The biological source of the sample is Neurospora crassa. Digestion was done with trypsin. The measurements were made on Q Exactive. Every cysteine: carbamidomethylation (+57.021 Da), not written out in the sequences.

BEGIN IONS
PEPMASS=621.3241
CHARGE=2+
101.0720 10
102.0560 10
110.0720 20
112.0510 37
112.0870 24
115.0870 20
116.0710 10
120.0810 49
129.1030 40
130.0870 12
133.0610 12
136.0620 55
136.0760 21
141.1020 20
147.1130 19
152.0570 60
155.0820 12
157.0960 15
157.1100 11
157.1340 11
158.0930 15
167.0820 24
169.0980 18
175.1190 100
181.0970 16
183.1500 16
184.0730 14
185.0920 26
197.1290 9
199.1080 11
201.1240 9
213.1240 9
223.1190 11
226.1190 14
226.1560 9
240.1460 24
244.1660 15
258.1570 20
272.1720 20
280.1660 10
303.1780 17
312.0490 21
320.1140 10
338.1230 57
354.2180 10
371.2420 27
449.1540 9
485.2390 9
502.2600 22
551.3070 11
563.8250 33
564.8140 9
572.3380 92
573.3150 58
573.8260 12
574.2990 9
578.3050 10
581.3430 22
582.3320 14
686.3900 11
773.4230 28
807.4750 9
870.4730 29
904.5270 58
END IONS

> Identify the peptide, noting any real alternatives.
1. RT(ph)PPPIEPVR: 99%

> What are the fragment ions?
175.1190 = y1; 572.3380 = parent-H3PO4++; 904.5270 = y8; 338.1230 = b2; 371.2420 = y3; 112.0870 = imm R-NH3; 240.1460 = b2-H3PO4; 158.0930 = y1-NH3; 157.1100 = y1-H2O; 354.2180 = y3-NH3; 320.1140 = b2-H2O; 102.0560 = imm E; 807.4750 = y7